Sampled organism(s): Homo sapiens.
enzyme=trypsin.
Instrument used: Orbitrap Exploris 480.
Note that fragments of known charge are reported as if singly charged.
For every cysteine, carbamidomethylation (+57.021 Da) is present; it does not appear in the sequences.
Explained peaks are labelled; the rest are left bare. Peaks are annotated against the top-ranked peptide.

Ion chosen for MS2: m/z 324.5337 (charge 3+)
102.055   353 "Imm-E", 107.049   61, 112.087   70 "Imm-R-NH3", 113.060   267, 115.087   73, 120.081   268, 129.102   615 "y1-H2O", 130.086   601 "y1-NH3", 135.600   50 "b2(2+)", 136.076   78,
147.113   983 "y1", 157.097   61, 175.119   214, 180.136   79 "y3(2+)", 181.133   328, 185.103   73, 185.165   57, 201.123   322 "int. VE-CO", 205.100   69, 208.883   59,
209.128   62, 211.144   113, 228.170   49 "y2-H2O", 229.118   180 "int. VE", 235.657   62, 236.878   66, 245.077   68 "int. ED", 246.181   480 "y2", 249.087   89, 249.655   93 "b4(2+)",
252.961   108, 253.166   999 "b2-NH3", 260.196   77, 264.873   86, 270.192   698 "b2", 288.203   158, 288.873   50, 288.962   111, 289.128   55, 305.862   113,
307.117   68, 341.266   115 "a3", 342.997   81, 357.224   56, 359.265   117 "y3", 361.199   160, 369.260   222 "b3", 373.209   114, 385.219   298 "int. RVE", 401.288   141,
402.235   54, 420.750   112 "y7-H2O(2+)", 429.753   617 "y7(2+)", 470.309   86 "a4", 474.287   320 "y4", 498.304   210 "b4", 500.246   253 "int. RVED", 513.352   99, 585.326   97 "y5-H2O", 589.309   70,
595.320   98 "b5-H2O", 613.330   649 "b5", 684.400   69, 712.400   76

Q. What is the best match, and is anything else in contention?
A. LRVEDLVK
Confidence: 99%

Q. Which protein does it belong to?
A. Double-strand break repair protein MRE11 (MRE11, P49959), residues 427 to 434.

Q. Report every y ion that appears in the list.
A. y1, y2, y3, y4 and y7.

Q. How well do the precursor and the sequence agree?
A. Computed m/z 324.5343, giving -1.9 ppm error.

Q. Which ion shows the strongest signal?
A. m/z: 253.166 | Ion: b2-NH3 | Description: the first 2 residues (LR), charge 1+ after loss of ammonia